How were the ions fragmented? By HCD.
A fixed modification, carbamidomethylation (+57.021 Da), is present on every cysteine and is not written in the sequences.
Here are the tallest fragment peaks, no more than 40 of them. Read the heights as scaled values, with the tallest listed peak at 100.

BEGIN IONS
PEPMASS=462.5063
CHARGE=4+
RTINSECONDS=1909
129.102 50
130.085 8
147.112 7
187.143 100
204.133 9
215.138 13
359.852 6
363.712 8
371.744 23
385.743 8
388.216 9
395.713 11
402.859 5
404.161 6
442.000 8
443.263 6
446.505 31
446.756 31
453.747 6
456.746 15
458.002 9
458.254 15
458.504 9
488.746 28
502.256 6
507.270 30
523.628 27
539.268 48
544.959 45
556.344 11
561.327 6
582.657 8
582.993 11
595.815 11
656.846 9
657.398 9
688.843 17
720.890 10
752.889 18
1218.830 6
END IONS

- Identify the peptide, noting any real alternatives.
  TIKKGEITGEVRM[+15.9949]PSGK
Match probability: 99%

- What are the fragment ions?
  129.102 y1-H2O; 130.085 y1-NH3; 147.112 y1; 187.143 a2; 204.133 y2; 215.138 b2; 359.852 y10^3; 385.743 b7^2; 388.216 y4; 395.713 y7^2; 446.505 precursor-CH4SO^4; 446.756 precursor-CH4SO^4 13C; 456.746 y9-CH4SO^2; 458.002 precursor-H2O^4; 458.254 precursor-NH3^4; 458.504 precursor-NH3^4 13C; 488.746 y9^2; 502.256 y14^3; 507.270 y10-CH4SO^2; 539.268 y10^2; 544.959 y15^3; 582.657 y16^3; 582.993 y16^3 13C; 595.815 y11^2; 656.846 y13-CH4SO^2; 657.398 b6; 688.843 y13^2; 720.890 y14-CH4SO^2; 752.889 y14^2